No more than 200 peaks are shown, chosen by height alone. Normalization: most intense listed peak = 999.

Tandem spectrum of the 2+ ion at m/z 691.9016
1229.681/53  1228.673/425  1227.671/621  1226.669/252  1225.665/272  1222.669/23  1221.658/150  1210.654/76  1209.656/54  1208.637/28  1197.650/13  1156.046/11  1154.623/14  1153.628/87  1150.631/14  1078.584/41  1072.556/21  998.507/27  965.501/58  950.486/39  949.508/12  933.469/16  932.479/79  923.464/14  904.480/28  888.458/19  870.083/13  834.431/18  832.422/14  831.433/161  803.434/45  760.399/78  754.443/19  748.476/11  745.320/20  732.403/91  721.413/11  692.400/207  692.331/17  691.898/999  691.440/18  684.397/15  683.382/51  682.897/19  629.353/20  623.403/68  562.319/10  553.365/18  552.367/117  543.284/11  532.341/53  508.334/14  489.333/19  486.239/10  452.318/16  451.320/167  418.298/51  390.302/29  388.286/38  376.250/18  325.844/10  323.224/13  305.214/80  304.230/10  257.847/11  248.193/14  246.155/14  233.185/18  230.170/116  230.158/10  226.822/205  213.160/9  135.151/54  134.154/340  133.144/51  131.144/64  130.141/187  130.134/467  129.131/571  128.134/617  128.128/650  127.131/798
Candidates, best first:
- [+304.2071]-LD[-18.0106]NMATK[+304.2071]: 85%
- none of these: 15%
Share of listed intensity explained: 67%; Observed mass: 1381.789 Da; Residues the ladder does not order: D2-N3
Annotation:
451.320,y1
552.367,y2
623.403,y3
754.443,y4
965.501,y6
418.298,b1
629.353,b3
760.399,b4
831.433,b5
932.479,b6
390.302,a1
732.403,a4
803.434,a5
904.480,a6
682.897,parent-18^2+
683.382,parent-17^2+
691.898,parent^2+
305.214,tag ion
127.131,reporter
128.128,reporter
128.134,reporter
129.131,reporter
130.134,reporter
130.141,reporter
131.144,reporter
133.144,reporter
134.154,reporter
135.151,reporter
553.365,y2 isotope
692.400,parent^2+ isotope

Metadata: Protein cleavage by trypsin. Spectrometer: Orbitrap Fusion Lumos.